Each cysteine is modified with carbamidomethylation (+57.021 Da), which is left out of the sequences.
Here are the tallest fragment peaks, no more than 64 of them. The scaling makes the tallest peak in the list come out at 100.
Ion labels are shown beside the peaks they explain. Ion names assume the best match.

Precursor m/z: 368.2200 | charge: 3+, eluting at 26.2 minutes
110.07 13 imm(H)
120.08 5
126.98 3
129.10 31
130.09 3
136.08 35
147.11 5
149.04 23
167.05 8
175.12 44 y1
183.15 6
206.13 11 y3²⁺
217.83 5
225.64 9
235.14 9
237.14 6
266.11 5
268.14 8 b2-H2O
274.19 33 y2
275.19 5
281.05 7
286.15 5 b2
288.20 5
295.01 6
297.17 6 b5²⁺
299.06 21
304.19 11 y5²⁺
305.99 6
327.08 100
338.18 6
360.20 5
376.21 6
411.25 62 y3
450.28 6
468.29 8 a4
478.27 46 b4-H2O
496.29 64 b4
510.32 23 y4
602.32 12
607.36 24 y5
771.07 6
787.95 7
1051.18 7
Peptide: [+42.0106]-SRPLPVHVR
Confidence in the match: 99%
Lower-ranked matches: none close
Formula: C49H83N17O12; Precursor error: -2.3 ppm; Residues the ladder does not order: S1-R2, P3-L4

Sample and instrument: Sample from Homo sapiens. Cleavage enzyme: trypsin. Acquired with HCD fragmentation.